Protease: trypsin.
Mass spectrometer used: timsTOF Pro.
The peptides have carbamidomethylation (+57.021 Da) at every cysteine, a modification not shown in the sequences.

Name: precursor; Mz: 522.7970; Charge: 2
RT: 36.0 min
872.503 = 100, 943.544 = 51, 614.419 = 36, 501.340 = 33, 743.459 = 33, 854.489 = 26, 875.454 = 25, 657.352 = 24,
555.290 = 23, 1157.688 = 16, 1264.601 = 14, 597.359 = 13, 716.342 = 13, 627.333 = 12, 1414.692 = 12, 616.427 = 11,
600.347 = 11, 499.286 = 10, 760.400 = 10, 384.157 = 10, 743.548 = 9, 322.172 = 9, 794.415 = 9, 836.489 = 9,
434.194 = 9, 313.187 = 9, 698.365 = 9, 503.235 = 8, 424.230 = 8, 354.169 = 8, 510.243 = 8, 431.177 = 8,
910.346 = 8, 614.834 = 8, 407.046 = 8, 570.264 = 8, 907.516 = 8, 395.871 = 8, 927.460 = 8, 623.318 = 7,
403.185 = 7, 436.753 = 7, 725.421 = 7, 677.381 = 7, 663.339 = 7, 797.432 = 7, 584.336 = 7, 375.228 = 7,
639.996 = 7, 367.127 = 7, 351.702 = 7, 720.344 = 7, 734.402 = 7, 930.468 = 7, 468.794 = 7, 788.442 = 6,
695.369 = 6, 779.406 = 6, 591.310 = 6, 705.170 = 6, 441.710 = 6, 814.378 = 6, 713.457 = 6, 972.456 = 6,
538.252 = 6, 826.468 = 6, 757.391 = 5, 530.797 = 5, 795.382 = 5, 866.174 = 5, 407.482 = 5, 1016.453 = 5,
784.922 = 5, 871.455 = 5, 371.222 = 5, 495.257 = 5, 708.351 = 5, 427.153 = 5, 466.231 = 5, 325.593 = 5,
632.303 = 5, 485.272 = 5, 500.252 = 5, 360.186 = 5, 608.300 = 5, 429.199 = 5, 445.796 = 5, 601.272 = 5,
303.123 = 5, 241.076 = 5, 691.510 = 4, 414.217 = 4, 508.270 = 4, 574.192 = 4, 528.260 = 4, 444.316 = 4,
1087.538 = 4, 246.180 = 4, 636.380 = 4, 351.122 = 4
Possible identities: {"TAEELGVVVK": 0.99}
Mods: none | Precursor error: -6.5 ppm | Intensity explained: 32% | Cleavages seen: 7 of 9 | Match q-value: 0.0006 | Neutral mass: 1043.579 Da
Peak assignments: y_2+ (246.180); int. EELG (429.199); b_4+ (431.177); y_8++ (436.753); y_4+ (444.316); y_5+ (501.340); b_6+ (601.272); y_6+ (614.419); y_7+ (743.459); y_8-H2O+ (854.489); y_8+ (872.503); y_9+ (943.544)